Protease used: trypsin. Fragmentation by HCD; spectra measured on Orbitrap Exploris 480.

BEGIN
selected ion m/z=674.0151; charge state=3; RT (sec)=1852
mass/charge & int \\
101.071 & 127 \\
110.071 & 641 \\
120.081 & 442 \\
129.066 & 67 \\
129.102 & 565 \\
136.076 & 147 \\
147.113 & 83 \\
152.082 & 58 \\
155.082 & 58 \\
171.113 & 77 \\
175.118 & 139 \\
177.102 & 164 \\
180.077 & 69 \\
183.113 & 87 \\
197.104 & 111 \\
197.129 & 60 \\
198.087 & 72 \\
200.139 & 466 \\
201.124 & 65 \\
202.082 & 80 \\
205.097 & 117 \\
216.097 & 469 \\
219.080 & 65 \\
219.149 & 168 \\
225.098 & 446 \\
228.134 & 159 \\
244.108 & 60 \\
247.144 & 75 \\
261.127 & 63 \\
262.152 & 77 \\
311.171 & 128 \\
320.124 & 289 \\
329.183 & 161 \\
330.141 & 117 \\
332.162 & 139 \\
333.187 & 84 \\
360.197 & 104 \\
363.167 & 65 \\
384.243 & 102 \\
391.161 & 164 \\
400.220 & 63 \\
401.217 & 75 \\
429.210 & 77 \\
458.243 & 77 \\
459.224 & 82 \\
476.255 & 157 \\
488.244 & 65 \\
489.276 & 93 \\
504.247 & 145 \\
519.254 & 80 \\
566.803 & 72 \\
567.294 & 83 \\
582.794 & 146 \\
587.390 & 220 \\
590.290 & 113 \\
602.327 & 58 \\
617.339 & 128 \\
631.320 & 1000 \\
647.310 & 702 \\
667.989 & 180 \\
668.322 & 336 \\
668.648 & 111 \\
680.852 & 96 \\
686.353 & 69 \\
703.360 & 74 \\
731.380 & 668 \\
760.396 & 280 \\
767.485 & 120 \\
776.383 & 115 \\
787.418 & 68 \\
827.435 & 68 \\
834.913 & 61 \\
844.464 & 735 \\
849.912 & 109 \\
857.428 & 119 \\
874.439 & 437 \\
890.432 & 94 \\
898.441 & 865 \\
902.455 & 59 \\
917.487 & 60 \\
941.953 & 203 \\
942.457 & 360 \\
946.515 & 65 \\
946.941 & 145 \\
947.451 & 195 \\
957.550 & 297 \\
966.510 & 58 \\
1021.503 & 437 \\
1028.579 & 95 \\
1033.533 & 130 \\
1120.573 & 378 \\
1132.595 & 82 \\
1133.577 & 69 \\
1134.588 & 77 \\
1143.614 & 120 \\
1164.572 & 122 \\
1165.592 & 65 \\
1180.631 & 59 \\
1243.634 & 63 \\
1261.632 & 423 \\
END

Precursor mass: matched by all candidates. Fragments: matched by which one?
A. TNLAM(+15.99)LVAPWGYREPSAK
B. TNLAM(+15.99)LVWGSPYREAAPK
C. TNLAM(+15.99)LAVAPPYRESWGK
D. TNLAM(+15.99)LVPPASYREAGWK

Candidate D.

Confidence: very high
Peak identities:
* 129.102 = y1-H2O+
* 136.076 = imm(Y)
* 147.113 = y1+
* 198.087 = b2-H2O+
* 216.097 = b2+
* 311.171 = b3-H2O+
* 329.183 = b3+
* 333.187 = y2+
* 400.220 = b4+
* 582.794 = y10++
* 590.290 = y5+
* 631.320 = y11++
* 680.852 = y12++
* 1164.572 = y10+
* 1243.634 = y11-H2O+
* 1261.632 = y11+